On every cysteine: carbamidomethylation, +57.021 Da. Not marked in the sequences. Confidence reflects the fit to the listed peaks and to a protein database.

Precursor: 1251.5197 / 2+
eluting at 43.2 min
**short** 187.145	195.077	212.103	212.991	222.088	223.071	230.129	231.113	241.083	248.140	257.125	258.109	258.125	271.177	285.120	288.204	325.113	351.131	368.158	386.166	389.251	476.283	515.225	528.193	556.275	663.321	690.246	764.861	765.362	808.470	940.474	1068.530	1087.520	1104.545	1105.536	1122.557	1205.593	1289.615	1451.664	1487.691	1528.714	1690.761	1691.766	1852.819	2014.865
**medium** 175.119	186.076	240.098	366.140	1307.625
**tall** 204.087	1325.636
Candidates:
- EQQFN(+1378.48)STIR at M+1 (strong)
Chemical formula: C99H161N17O57
Share of listed intensity explained: 82%
Cleavages seen: 6 of 8
Interpreted peaks:
204.087  oxonium HexNAc
1325.636  Y1
186.076  oxonium HexNAc-H2O
366.140  oxonium HexHexNAc
240.098  b2-H2O
175.119  y1
1122.557  Y0
368.158  b3-H2O
1528.714  Y2
258.109  b2
528.193  oxonium Hex2HexNAc
663.321  Y1 2+
476.283  y4
288.204  y2
389.251  y3
257.125  int QQ
241.083  b2-NH3
1691.766  Y3 iso1
386.166  b3
1690.761  Y3
765.362  Y2 2+ iso1
271.177  y2-NH3
2014.865  Y5
764.861  Y2 2+
1852.819  Y4
230.129  y4-NH3 2+
515.225  b4-H2O

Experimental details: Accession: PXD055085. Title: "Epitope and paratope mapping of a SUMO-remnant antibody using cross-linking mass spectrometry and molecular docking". Source organism: Oryctolagus sp. 'Rabbit_OD'. Conditions of this sample: material: purified SUMO-remnant antibody; dose: 1 µg antibody; extract: trypsin digest. Proteolytic enzyme: trypsin. Fragmentation mode: HCD.